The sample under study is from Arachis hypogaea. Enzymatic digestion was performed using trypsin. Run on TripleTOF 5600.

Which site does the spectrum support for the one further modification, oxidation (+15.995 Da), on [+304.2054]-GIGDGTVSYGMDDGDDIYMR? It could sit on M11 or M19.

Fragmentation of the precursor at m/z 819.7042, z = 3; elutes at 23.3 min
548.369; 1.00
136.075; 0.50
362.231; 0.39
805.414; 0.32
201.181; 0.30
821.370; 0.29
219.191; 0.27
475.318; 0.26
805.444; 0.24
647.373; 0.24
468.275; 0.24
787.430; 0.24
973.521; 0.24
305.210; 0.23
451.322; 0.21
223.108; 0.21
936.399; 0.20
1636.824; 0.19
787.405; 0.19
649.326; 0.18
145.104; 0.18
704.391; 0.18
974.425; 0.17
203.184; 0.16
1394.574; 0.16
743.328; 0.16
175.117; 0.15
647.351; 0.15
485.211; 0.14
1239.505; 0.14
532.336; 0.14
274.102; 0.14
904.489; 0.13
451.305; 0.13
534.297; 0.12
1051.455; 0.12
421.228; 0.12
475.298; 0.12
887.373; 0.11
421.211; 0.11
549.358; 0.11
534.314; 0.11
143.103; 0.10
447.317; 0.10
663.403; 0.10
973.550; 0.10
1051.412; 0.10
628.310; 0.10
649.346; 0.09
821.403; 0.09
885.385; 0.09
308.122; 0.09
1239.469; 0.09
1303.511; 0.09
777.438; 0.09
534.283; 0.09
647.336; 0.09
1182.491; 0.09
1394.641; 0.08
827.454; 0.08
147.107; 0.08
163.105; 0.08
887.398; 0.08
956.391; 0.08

Assigned site M19: [+304.2054]-GIGDGTVSYGMDDGDDIYM[+15.9949]R. A fit to y3 at 485.211 and y7 at 885.385 is obtained with M19 and not with M11.

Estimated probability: 98%
Peak identities:
136.075 → immonium Y
362.231 → b1
475.318 → b2
805.444 → b6
647.373 → b4
787.430 → b6-H2O
973.521 → b8-H2O
305.210 → whole tag
704.391 → b5
175.117 → y1
485.211 → y3
532.336 → b3
274.102 → internal-DGT
904.489 → b7
447.317 → a2
885.385 → y7
308.122 → internal-SYG
1303.511 → y11
777.438 → a6